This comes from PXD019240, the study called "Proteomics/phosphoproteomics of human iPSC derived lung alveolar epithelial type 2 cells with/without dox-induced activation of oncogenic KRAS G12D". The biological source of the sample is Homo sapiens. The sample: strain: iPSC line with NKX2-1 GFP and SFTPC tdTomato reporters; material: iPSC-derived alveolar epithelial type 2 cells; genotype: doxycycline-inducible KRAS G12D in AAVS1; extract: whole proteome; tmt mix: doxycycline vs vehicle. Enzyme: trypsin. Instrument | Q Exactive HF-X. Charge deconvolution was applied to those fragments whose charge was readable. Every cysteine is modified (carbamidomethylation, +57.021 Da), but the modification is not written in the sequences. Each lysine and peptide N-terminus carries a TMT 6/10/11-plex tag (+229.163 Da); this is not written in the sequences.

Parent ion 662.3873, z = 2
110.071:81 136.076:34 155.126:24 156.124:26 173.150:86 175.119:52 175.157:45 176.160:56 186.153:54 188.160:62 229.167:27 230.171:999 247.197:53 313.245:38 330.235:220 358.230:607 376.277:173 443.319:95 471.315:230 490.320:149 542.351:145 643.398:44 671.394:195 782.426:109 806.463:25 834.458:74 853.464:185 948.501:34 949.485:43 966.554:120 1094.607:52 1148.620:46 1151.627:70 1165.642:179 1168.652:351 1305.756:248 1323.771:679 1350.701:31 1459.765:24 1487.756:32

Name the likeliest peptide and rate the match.
QIAEYNK, very high, 99%

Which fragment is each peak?
y1 at 376.277 | y2 at 490.320 | y4 at 782.426 | y5 at 853.464 | y6 at 966.554 | b1 at 358.230 | b2 at 471.315 | b3 at 542.351 | b4 at 671.394 | b5 at 834.458 | b6 at 948.501 | a1 at 330.235 | a2 at 443.319 | a4 at 643.398 | a5 at 806.463 | parent at 1323.771 | imm(Y) at 136.076 | tag ion at 230.171

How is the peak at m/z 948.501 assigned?
The ion b6 accounts for m/z 948.501: the first 6 residues (QIAEYN), charge 1+.

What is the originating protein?
Intraflagellar transport protein 74 homolog (IFT74, Q96LB3), residues 582 to 588.

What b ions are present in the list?
b1, b2, b3, b4, b5 and b6.